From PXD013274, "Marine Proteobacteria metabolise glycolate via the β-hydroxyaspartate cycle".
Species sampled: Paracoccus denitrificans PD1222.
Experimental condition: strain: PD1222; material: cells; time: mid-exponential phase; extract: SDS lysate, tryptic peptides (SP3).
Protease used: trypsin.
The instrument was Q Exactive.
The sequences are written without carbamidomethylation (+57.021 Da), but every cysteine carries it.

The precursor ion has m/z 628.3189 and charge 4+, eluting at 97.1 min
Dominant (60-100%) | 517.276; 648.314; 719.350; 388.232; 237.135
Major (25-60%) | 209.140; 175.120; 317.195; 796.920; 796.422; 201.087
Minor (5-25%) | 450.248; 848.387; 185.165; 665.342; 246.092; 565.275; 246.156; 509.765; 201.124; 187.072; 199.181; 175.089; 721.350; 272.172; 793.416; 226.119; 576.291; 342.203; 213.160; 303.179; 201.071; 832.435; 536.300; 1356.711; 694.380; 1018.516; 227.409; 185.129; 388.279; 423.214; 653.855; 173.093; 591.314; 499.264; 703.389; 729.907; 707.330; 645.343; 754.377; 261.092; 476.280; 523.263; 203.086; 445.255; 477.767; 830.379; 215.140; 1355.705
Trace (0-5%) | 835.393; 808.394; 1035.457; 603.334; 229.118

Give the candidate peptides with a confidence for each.
HVWLEKPMALTVADAEAMEAAAR
Match confidence: very high, 99%
Competing matches: none

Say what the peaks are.
int. AE-28 173.093; int. MA-28 175.089; y_1 175.120; int. AL 185.129; int. AD 187.072; int. AE 201.087; int. TV 201.124; int. MA 203.086; a_2 209.140; int. LT 215.140; b_2 237.135; y_2 246.156; int. ME 261.092; y_3 317.195; y_4 388.232; b_3 423.214; y_5-18 499.264; y_5 517.276; b_4 536.300; b_10^2 603.334; b_11-17^2 645.343; y_6 648.314; b_11^2 653.855; b_5 665.342; b_12-18^2 694.380; b_12^2 703.389; y_7 719.350; b_13-18^2 729.907; b_14^2 796.422; b_14^2+i 796.920; y_8-18 830.379; y_8 848.387

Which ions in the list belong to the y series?
y1, y2, y3, y4, y5, y6, y7 and y8.

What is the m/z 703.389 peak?
The peak at m/z 703.389 is assigned to b_12^2, which represents the first 12 residues (HVWLEKPMALTV), charge 2+.

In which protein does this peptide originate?
Oxidoreductase domain protein (Pden_1680, A1B2N3), residues 101 to 123.